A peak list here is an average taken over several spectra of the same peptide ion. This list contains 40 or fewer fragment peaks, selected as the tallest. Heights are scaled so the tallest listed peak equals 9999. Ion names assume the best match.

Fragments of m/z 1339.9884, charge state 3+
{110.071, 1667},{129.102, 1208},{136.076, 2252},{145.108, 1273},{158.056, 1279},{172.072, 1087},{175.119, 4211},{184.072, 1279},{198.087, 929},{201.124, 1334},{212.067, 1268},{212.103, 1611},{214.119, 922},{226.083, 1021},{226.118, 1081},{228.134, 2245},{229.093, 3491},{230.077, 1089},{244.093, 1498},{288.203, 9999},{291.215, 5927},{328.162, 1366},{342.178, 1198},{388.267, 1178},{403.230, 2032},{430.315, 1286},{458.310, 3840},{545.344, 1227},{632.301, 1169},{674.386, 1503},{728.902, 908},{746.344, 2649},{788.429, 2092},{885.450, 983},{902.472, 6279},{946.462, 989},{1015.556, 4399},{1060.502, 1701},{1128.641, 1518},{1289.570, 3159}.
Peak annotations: y1 175.119; y2 288.203; y3 403.230; y5 632.301; y6 746.344; y8 946.462; y9 1060.502; y12 1289.570; b3 458.310; b4 545.344; b5 674.386; b6 788.429; b7 902.472; b8 1015.556; b9 1128.641; b7-17 885.450; a3 430.315; internal IS 201.124; internal NV 214.119; internal EN-18 226.083; internal NI 228.134; internal NN 229.093; internal DN 230.077; internal EN 244.093; internal NNV 328.162; internal NNI 342.178; cleaved tag 145.108
Best hit: (+144.10)-SLISENNIINNVIDESFLQNNNVGGDNSINNDDIR
Confidence: high, 90%
Mods: an iTRAQ 4-plex tag on the N-terminus
Monoisotopic mass: 4016.9433 Da
Share of listed intensity explained: 75%
Bonds covered: 15 of 34

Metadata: This one is from Plasmodium falciparum. Fragmentation by HCD.